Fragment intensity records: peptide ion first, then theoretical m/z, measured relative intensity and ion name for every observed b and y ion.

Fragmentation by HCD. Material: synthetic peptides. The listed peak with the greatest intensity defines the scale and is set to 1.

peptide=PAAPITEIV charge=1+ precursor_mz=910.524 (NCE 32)
(169.097 m/z, 0.42) [b2];(231.170 m/z, 0.18) [y2];(240.134 m/z, 1.00) [b3];(337.187 m/z, 0.67) [b4];(450.271 m/z, 0.44) [b5]
(461.261 m/z, 0.11) [y4];(551.319 m/z, 0.17) [b6];(671.397 m/z, 0.29) [y6];(680.361 m/z, 0.65) [b7];(793.445 m/z, 0.17) [b8]

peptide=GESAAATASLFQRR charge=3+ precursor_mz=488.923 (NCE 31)
(175.119 m/z, 0.12) [y1];(187.071 m/z, 0.20) [b2];(274.103 m/z, 0.03) [b3];(345.140 m/z, 0.01) [b4];(403.735 m/z, 0.02) [y6^2]
(439.254 m/z, 0.04) [y7^2];(489.778 m/z, 0.27) [y8^2];(525.296 m/z, 0.34) [y9^2];(560.815 m/z, 0.61) [y10^2];(596.333 m/z, 0.26) [y11^2]
(606.347 m/z, 0.03) [y4];(639.849 m/z, 1.00) [y12^2];(704.371 m/z, 0.02) [y13^2];(877.500 m/z, 0.01) [y7]

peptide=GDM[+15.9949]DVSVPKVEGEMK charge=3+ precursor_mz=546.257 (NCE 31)
(147.113 m/z, 0.31) [y1];(173.056 m/z, 0.36) [b2];(278.153 m/z, 0.28) [y2];(320.091 m/z, 0.10) [b3];(410.715 m/z, 0.05) [y7^2]
(435.118 m/z, 0.09) [b4];(459.242 m/z, 1.00) [y8^2];(464.217 m/z, 0.13) [y4];(508.776 m/z, 0.08) [y9^2];(552.292 m/z, 0.43) [y10^2]
(593.260 m/z, 0.19) [y5];(601.826 m/z, 0.26) [y11^2];(659.340 m/z, 0.52) [y12^2];(692.328 m/z, 0.35) [y6];(732.857 m/z, 0.57) [y13^2]
(820.423 m/z, 0.13) [y7];(917.476 m/z, 0.64) [y8];(1103.577 m/z, 0.09) [y10]

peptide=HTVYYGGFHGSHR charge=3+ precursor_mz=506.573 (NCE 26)
(175.119 m/z, 0.22) [y1];(239.114 m/z, 0.37) [b2];(297.149 m/z, 0.35) [y5^2];(338.182 m/z, 0.02) [b3];(370.683 m/z, 0.02) [y6^2]
(399.194 m/z, 0.08) [y7^2];(427.704 m/z, 0.07) [y8^2];(456.231 m/z, 0.47) [y4];(501.246 m/z, 1.00) [b4];(509.236 m/z, 0.22) [y9^2]
(531.743 m/z, 0.11) [b9^2];(560.254 m/z, 0.02) [b10^2];(590.768 m/z, 0.40) [y10^2];(593.290 m/z, 0.23) [y5];(640.302 m/z, 0.57) [y11^2]
(664.309 m/z, 0.05) [b5];(672.299 m/z, 0.05) [b12^2];(690.826 m/z, 0.56) [y12^2];(778.352 m/z, 0.09) [b7];(797.380 m/z, 0.05) [y7]
(854.402 m/z, 0.16) [y8];(925.420 m/z, 0.14) [b8];(1017.465 m/z, 0.09) [y9];(1180.528 m/z, 0.05) [y10]